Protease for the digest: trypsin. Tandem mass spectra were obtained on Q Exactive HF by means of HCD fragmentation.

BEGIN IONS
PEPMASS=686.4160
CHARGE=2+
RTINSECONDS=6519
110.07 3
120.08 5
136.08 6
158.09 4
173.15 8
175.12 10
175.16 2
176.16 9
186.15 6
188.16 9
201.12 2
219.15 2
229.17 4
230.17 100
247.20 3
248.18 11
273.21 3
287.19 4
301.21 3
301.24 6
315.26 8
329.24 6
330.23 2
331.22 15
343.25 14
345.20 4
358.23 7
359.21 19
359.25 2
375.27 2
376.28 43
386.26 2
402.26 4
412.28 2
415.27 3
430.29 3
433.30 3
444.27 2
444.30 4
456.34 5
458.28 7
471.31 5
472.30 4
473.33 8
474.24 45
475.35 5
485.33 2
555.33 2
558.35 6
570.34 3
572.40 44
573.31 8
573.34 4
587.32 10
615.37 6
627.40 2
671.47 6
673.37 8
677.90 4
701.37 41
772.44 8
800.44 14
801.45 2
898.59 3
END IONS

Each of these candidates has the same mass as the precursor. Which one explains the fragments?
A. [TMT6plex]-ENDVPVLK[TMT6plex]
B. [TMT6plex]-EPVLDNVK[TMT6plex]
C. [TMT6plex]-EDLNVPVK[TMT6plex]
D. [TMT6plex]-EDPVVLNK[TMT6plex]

Which one? C, [TMT6plex]-EDLNVPVK[TMT6plex].

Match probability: 0.99
Annotated peaks: whole tag = 230.17 | a1 = 331.22 | b1 = 359.21 | y1-NH3 = 359.25 | y1 = 376.28 | b2 = 474.24 | y2 = 475.35 | y3 = 572.40 | b3 = 587.32 | y4 = 671.47 | a4 = 673.37 | precursor-NH3++ = 677.90 | b4 = 701.37 | a5 = 772.44 | b5 = 800.44 | y6 = 898.59